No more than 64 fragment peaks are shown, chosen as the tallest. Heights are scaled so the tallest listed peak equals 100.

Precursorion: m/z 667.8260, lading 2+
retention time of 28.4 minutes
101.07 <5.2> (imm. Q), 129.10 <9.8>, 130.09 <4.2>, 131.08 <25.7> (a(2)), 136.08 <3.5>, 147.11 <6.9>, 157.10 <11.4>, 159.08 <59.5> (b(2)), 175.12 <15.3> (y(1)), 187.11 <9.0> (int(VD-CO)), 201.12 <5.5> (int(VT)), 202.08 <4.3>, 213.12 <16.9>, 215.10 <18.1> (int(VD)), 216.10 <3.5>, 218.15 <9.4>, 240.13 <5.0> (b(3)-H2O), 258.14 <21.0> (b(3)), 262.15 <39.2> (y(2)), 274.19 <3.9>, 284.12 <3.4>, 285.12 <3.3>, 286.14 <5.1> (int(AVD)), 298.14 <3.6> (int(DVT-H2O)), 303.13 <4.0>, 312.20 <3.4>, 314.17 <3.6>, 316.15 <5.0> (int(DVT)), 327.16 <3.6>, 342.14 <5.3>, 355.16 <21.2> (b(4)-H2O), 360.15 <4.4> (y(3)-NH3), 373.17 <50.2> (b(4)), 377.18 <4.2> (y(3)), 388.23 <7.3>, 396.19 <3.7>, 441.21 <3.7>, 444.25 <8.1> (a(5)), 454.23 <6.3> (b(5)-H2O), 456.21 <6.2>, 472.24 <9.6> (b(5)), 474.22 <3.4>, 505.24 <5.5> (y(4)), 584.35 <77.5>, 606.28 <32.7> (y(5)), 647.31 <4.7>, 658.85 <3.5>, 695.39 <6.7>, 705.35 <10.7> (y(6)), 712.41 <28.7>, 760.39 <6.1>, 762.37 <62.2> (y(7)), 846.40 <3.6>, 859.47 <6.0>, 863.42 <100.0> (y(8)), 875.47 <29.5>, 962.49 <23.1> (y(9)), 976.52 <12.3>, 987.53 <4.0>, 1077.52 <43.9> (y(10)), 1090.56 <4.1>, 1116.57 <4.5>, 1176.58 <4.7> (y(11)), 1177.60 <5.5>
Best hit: SAVDVTGVTQDSR
Confidence: 0.90
Elemental formula: C53H91N17O23
Calculated mass: 1333.6474 Da
Backbone bonds with an ion: 11 of 12
Taxon: Myxococcus xanthus
Residues whose order the peaks leave open: S1-A2
Apparently also in the isolation window: VGSNTYQPVNVR, charge 2, m/z 667.35; its peaks: 157.10 b(2), 274.19 y(2), 388.23 y(3), 584.35 y(5), 712.41 y(6), 875.47 y(7), 976.52 y(8), 1090.56 y(9), 1177.60 y(10)

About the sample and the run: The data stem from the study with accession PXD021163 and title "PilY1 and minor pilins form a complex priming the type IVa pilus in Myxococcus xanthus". Biological source: Myxococcus xanthus DK 1622. Experimental condition: strain: DK1622 derivative. Proteins were cut into peptides with trypsin. Source instrument: Q Exactive.